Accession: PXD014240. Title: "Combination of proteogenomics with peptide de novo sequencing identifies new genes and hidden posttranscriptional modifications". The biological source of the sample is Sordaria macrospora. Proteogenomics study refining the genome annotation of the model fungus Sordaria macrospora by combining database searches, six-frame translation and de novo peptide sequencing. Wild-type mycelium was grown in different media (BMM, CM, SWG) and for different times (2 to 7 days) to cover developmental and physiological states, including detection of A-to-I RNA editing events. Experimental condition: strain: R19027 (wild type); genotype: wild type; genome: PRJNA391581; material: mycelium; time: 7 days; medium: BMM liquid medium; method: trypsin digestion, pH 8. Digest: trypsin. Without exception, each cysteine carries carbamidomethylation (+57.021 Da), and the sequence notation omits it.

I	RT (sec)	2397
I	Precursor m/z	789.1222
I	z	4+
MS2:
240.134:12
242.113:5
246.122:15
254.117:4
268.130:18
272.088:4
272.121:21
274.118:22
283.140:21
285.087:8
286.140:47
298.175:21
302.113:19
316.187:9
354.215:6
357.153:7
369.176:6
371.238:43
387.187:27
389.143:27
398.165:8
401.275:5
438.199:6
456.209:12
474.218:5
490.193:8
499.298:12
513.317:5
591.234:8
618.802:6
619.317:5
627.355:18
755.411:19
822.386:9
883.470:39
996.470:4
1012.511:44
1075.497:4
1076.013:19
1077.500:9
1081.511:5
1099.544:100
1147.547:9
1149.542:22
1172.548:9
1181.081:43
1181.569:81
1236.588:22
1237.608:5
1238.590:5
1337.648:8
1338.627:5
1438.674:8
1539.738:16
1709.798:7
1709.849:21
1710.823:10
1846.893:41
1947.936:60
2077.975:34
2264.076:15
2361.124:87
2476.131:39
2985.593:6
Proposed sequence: TTTTSWDPNAMTHGITTTHSEQQQQPVR, 99%
Mods: none
Chemical formula: C131H205N41O48S
Monoisotopic mass: 3152.4581 Da
Cleavages seen: 16 of 27
Measured neutral mass: 3152.460 Da
Order not shown by the fragments: T1-W6, N9-M11, G14-I15, P26-R28
Ions assigned: y3 (371.238), y4 (499.298), y5 (627.355), y6 (755.411), y7 (883.470), y8 (1012.511), y9 (1099.544), y10 (1236.588), y10++ (618.802), y11 (1337.648), y13 (1539.738), y15 (1709.849), y16 (1846.893), y17 (1947.936), y20 (2264.076), y21 (2361.124), y21++ (1181.081), y22 (2476.131), y22++ (1238.590), y3-NH3 (354.215), y21-NH3++ (1172.548), b3-H2O (286.140), b4-H2O (387.187), b5-H2O (474.218), SW-CO internal (246.122), SW internal (274.118), PNA internal (283.140), ITT-H2O internal (298.175), WD internal (302.113), ITT internal (316.187), SWD internal (389.143), DPNA internal (398.165), TSWD internal (490.193)